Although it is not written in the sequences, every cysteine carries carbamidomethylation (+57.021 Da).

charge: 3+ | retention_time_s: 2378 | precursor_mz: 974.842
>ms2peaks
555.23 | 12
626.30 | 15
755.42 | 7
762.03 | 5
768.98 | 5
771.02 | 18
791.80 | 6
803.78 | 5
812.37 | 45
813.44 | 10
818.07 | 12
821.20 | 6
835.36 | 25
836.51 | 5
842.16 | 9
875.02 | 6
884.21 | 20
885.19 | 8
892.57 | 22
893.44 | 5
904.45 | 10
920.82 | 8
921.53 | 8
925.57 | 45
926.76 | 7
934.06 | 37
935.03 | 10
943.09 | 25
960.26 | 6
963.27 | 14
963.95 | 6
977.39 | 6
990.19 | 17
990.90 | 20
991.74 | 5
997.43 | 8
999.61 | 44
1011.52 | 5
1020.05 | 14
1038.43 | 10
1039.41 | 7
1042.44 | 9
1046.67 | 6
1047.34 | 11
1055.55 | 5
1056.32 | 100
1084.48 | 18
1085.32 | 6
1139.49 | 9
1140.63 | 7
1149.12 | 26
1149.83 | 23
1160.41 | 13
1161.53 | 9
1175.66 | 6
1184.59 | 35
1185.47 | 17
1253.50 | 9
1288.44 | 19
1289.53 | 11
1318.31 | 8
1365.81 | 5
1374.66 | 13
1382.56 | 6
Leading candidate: LVADDRVDLYQHDENTLIGEAPGILR 0.99
Formula: C127H204N36O43 | Share of listed intensity explained: 75% | Backbone bonds with an ion: 16 of 25 | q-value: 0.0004 | Protein's organism: Trichococcus patagoniensis | Stretches of unproven order: L1-D4, D5-D8, H12-D13, P22-I24
Peaks accounted for: 555.23: y5 | 626.30: y6 | 755.42: y7 | 812.37: y8 | 925.57: y9 | 1038.43: y10 | 1139.49: y11 | 1253.50: y12 | 1382.56: y13 | 818.07: y15 2+ | 963.27: y17 2+ | 1020.05: y18 2+ | 842.16: y22 3+ | 884.21: b8 | 997.43: b9 | 1160.41: b10 | 1288.44: b11 | 771.02: b13 2+ | 835.36: b14 2+ | 892.57: b15 2+ | 943.09: b16 2+ | 999.61: b17 2+ | 1056.32: b18 2+ | 1084.48: b19 2+ | 1149.12: b20 2+ | 1184.59: b21 2+ | 1318.31: b24 2+ | 1374.66: b25 2+ | 934.06: b16-H2O 2+ | 813.44: y8 M+1 | 885.19: b8 M+1 | 926.76: y9 M+1 | 1039.41: y10 M+1 | 1140.63: y11 M+1 | 1161.53: b10 M+1 | 1289.53: b11 M+1

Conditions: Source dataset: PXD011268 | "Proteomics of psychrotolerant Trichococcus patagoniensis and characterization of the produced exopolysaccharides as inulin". This one is from Trichococcus patagoniensis. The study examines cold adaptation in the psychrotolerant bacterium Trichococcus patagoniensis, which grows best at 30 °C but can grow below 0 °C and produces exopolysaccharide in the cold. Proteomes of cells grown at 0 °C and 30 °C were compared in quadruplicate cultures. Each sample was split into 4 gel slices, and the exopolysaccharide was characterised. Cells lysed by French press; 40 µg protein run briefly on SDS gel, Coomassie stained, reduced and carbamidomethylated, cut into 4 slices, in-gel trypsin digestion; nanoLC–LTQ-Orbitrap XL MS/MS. The protease used was trypsin. Fragmentation: CID. Fragments were measured at unit resolution, so match them within 0.5 m/z.